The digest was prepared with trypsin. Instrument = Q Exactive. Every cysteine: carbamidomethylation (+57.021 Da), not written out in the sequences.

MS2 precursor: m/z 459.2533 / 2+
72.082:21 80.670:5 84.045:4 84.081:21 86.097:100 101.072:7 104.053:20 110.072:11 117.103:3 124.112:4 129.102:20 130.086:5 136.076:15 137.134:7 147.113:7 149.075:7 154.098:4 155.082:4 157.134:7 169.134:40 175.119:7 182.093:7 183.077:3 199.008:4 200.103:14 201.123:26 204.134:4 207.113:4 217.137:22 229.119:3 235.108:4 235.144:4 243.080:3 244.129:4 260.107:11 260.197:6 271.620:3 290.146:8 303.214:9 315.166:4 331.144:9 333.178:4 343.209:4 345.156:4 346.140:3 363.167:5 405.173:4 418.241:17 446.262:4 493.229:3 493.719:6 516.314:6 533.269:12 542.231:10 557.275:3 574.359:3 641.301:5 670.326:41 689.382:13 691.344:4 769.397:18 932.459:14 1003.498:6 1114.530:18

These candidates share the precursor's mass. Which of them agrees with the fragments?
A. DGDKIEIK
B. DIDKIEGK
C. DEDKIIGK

Which one? B, DIDKIEGK. Matching b and y ions: 2 for A, 7 for B and 2 for C.

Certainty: 98%
Fragment matches:
ion	m/z
y1	147.113
y2	204.134
y3	333.178
y4	446.262
y5	574.359
y6	689.382
b2	229.119
y1-H2O	129.102
y1-NH3	130.086
y3-H2O	315.166
a2	201.123
E-H2O immonium	84.045
K-NH3 immonium	84.081
L/I immonium	86.097